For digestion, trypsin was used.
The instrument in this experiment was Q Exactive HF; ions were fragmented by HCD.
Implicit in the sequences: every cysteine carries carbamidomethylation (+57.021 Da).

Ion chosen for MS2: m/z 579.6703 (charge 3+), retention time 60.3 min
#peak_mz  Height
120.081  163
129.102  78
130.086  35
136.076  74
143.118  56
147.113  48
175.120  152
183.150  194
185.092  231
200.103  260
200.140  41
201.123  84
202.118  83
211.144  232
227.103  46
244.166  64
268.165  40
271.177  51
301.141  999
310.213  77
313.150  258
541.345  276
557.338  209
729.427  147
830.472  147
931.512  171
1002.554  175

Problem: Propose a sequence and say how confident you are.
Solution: [+42.0106]-AAQIPIVATTSTPGIVR (0.99)

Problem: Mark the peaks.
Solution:
541.345,y5
313.150,b3
185.092,b2
1002.554,y10
931.512,y9
175.120,y1
729.427,y7
830.472,y8
310.213,PIV internal
271.177,y5(2+)
268.165,PGI internal

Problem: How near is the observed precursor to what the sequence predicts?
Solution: Compared with the calculated m/z (579.6684), the error amounts to +3.4 ppm.

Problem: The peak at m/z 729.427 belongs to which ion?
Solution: The m/z 729.427 peak is y7, meaning the last 7 residues (STPGIVR), charge 1+.